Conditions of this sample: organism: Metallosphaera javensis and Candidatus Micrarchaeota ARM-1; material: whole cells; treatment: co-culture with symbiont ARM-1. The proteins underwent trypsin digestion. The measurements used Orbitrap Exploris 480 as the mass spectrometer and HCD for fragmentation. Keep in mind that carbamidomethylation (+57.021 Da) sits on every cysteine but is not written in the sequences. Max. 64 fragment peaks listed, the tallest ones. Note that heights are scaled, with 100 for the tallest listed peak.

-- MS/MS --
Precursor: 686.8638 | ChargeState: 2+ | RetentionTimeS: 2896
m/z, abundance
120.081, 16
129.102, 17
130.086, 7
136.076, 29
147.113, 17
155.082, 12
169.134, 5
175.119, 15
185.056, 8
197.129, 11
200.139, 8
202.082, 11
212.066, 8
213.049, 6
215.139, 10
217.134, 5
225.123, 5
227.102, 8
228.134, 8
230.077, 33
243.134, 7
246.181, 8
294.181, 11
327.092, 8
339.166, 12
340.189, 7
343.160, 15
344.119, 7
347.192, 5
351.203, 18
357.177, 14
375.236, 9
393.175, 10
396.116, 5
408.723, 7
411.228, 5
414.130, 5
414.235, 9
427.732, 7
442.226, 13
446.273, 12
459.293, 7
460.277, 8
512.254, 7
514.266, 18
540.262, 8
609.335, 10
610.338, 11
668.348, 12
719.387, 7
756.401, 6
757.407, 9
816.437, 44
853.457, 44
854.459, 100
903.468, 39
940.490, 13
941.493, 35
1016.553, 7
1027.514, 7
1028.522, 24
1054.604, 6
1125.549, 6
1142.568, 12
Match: ELNISPPAVNYR (confident, 99%)
Precursor mass error: -1.2 ppm; Explained intensity: 23%; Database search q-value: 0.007; Residues the ladder does not order: E1-L2, P7-Y11
Identified fragments: y1 175.119 | y6 719.387 | y7 816.437 | y7++ 408.723 | y8 903.468 | y9 1016.553 | b2 243.134 | b3 357.177 | b2-H2O 225.123 | b3-H2O 339.166 | b5-NH3 540.262 | a2 215.139 | imm Y 136.076